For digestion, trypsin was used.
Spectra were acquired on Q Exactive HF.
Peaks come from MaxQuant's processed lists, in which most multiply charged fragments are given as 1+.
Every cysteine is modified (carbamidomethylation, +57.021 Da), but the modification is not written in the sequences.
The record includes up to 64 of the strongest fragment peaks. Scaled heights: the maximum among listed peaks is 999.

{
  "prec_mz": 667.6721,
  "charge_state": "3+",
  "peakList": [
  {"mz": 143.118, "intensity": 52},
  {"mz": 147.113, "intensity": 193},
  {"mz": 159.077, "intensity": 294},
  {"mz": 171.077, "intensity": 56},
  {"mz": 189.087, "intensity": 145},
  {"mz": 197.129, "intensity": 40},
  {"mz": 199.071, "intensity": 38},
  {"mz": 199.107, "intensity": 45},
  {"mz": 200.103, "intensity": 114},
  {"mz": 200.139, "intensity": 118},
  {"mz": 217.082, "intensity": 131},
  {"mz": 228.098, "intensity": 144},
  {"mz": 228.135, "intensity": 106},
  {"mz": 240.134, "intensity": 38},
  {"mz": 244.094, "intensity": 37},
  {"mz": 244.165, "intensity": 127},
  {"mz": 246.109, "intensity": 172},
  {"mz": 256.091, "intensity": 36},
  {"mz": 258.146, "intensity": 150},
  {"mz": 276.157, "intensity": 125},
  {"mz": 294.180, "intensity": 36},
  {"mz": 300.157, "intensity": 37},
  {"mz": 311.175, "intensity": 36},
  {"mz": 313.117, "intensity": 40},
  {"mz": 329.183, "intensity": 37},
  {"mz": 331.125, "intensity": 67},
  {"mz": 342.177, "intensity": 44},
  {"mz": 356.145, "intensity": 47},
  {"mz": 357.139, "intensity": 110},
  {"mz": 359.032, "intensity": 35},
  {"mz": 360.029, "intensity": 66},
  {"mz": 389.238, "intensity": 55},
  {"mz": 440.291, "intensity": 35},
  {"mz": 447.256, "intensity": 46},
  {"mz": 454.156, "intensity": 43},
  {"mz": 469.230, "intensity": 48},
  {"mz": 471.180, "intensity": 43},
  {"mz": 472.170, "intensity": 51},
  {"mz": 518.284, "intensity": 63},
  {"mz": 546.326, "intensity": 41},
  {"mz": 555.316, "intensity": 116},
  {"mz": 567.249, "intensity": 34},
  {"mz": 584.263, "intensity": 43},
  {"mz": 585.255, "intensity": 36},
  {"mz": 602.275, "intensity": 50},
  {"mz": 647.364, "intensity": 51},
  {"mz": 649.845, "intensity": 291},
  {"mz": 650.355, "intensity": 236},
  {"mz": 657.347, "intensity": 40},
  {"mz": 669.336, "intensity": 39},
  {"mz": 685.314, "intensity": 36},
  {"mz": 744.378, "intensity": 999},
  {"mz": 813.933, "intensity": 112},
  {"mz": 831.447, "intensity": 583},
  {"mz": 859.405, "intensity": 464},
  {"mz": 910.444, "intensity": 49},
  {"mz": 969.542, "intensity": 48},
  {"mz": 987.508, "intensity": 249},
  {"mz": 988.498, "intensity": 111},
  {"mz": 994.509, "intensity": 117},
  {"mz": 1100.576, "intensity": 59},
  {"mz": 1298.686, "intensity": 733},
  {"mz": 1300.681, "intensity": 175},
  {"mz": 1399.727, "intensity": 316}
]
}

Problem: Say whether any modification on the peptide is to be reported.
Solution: No modifications to list.

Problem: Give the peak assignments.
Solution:
y1	147.113
y2	276.157
y3	389.238
y4	518.284
y6	744.378
y7	859.405
y8	987.508
y9	1100.576
y11	1298.686
y11²⁺	649.845
y12	1399.727
y14²⁺	813.933
b2	159.077
b3	246.109
b6	602.275
y2-H2O	258.146
b3-H2O	228.098
b4-H2O	357.139
b5-H2O	471.180
b5-NH3	472.170
b6-H2O	584.263
b6-NH3	585.255
b7-H2O	685.314
b13-NH3²⁺	669.336
int(SE-CO)	189.087
int(SE-H2O)	199.071
int(TP)	199.107
int(NL-CO)	200.139
int(SE)	217.082
int(NL)	228.135
int(EN)	244.094
int(TPT)	300.157
int(SEN-H2O)	313.117
int(NLT)	329.183
int(SEN)	331.125
int(PEE)	356.145
int(PTIK)	440.291
int(PEEI)	469.230
int(PTIKD)	555.316

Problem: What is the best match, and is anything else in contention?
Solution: TGSENLTPTIKDPEEIEK - firm, 99%

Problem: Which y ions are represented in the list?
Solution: y1, y2, y3, y4, y6, y7, y8, y9, y11, y12 and y14.

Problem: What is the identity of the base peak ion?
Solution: What appears at m/z 744.378 is y6, namely the last 6 residues (PEEIEK), charge 1+.

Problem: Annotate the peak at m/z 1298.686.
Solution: It is y11 at m/z 1298.686: the last 11 residues (PTIKDPEEIEK), charge 1+.